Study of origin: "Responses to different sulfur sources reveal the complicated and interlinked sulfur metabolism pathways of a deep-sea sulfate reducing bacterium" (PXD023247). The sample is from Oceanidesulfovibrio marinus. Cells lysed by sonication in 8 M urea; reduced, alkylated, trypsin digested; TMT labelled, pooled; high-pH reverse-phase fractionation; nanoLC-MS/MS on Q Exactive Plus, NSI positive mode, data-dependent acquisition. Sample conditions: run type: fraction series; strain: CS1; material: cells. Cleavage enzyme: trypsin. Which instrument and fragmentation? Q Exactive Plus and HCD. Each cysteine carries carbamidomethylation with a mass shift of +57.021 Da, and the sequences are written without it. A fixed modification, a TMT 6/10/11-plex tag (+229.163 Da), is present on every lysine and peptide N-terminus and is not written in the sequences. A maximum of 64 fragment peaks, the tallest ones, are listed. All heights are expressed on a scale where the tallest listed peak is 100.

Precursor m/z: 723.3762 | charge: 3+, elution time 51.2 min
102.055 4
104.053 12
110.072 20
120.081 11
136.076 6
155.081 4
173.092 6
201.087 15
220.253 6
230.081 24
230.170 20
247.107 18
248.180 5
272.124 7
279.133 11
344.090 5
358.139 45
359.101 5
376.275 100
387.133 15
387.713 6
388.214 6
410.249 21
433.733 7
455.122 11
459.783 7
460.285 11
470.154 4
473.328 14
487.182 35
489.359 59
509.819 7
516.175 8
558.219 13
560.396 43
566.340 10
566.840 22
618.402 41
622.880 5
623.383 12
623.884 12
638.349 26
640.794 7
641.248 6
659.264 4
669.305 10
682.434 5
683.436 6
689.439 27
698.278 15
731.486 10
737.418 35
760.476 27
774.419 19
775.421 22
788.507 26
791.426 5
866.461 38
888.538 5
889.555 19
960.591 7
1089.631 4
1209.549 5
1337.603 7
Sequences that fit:
1) GFGFVEMDD[Dehydrated]AGAAEAIK, about even
2) GFGFVEMD[Dehydrated]DAGAAEAIK, about even
The site of the modification is ambiguous.
Protein match: RNA-binding protein (DQK91_13565, A0A6P1ZFQ6)
Protein positions: 45-61
Observed mass: 2167.107 Da
Peak annotations (top candidate):
  102.055 Imm-E
  104.053 Imm-M
  120.081 Imm-F
  230.170 whole tag
  272.124 int. AAE
  344.090 int. MDD[Dehydrated]
  376.275 y1
  489.359 y2
  560.396 y3
  638.349 b4
  689.439 y4
  737.418 b5
  760.476 y5
  866.461 b6
  888.538 y7
  1209.549 b9
  1337.603 b11